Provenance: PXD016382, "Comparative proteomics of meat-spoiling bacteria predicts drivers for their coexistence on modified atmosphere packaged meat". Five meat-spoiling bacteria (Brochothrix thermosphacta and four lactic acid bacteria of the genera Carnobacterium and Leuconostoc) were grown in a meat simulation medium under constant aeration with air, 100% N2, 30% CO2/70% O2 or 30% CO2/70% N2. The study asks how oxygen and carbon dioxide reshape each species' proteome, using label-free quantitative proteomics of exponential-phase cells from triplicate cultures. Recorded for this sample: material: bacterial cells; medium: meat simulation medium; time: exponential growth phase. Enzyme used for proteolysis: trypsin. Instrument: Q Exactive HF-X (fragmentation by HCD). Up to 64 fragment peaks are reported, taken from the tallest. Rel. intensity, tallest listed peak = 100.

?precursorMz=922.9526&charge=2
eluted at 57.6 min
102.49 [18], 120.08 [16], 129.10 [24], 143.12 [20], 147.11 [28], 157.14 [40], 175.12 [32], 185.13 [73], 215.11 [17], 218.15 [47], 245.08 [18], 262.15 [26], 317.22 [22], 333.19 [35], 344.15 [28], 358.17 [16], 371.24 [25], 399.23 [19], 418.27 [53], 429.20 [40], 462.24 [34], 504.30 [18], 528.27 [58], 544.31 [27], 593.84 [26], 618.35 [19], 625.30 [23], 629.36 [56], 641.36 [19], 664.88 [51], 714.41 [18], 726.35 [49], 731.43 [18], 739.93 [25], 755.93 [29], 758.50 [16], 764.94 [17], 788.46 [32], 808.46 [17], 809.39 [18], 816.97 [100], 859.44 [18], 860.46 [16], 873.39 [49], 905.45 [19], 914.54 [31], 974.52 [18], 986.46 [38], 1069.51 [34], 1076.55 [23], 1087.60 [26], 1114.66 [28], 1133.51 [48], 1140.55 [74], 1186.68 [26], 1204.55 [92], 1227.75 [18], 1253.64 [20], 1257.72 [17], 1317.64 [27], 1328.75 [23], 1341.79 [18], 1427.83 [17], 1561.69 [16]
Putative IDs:
  ALVDEIAM(ox)LM(ox)TYEASR (confidence 99%)
Mods: oxidation on M8 and oxidation on M10; Molecular formula: C78H129N19O28S2; Error: +11.4 ppm; Cleavages seen: 13 of 15; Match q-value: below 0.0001; Order taken from the database: A1-L2, V3-D4
Assignments:
157.14 → a2
175.12 → y1
185.13 → b2
262.15 → y2
333.19 → y3
344.15 → int VDE
358.17 → int DEI
399.23 → b4
429.20 → int DEIA
462.24 → y4
528.27 → b5
625.30 → y5
641.36 → b6
726.35 → y6
809.39 → y7-CH4SO
859.44 → b8
873.39 → y7
1069.51 → y9-CH4SO
1133.51 → y9
1140.55 → y10-CH4SO
1204.55 → y10
1253.64 → y11-CH4SO
1317.64 → y11
Probably co-isolated: LVGPHNLENIVAAVTVAK, charge 2, m/z 923.05; its peaks: y1 147.11, y2 218.15, y3 317.22, y4 418.27, b5 504.30, b6 618.35, b7 731.43, b9 974.52, b10 1087.60, y11 1114.66, b11 1186.68, y12 1227.75, b12 1257.72, b13 1328.75, y13 1341.79, b14 1427.83